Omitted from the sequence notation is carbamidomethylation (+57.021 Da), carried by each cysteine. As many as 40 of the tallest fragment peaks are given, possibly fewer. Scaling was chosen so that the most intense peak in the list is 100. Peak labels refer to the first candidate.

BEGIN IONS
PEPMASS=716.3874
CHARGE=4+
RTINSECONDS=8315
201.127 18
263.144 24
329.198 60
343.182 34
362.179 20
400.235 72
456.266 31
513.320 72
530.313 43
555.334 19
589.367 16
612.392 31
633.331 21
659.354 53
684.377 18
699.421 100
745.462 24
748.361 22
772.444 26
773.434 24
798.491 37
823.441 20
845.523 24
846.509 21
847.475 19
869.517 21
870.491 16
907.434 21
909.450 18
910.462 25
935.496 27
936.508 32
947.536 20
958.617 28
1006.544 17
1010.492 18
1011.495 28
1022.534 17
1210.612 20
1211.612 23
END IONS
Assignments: 329.198 -> y3, 400.235 -> y4, 513.320 -> y5, 612.392 -> y6, 699.421 -> y7, 798.491 -> y8, 869.517 -> y9, 343.182 -> b3, 456.266 -> b4, 555.334 -> b5, 684.377 -> b6
Putative peptide: VGWLVEWQDYKPVEYTAVSVLAGPR
Match probability: 90%
Lower-ranked matches: nothing close
Mods: none | Elemental formula: C135H200N32O37 | Explained intensity: 42% | Bonds covered: 11 of 24 | Protein match: ADP-ribose pyrophosphatase, mitochondrial (NUDT9, Q9BW91) | Residues: 85-109 | Species: Homo sapiens | Measured neutral mass: 2861.520 Da | Residues whose order the peaks leave open: V1-W3, W7-T16, G23-R25

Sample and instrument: Sample origin: Homo sapiens. Sample details: strain: HK-2; material: cells; treatment: sodium oxalate. Cleavage enzyme: trypsin. The instrument in this experiment was Q Exactive; ions were fragmented by HCD.